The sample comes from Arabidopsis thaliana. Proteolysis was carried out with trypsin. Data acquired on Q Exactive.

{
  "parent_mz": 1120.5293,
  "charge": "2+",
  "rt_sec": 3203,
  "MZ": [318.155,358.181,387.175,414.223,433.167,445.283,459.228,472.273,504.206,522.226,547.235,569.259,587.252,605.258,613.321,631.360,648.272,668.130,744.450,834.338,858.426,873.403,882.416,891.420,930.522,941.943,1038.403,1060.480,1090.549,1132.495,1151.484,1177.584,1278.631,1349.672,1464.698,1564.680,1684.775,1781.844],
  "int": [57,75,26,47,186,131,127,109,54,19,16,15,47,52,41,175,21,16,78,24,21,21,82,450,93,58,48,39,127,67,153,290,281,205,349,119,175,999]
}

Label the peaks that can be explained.
445.283 y4
631.360 y5 +W
744.450 y6 +L
930.522 y7 +W
1090.549 y8 +C[+57.0215]
1177.584 y9 +S
1278.631 y10 +T
1349.672 y11 +A
1464.698 y12 +D
1684.775 y14 +GY
1781.844 y15 +P
891.420 y15²⁺
941.943 y16²⁺ +T
358.181 b3 +[-17.0265]-QVF
459.228 b4 +T
882.416 y15-H2O²⁺
1132.495 b11-H2O
547.235 internal SC[+57.0215]WL
605.258 internal PGYDAT

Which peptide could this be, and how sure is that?
1) [-17.0265]-QVFTPGYDATSC[+57.0215]WLWNLAK | 0.99

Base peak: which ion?
The signal at m/z 1781.844 corresponds to y15, namely the last 15 residues (PGYDATSCWLWNLAK), charge 1+.

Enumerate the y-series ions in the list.
y4, y5, y6, y7, y8, y9, y10, y11, y12, y14, y15 and y16.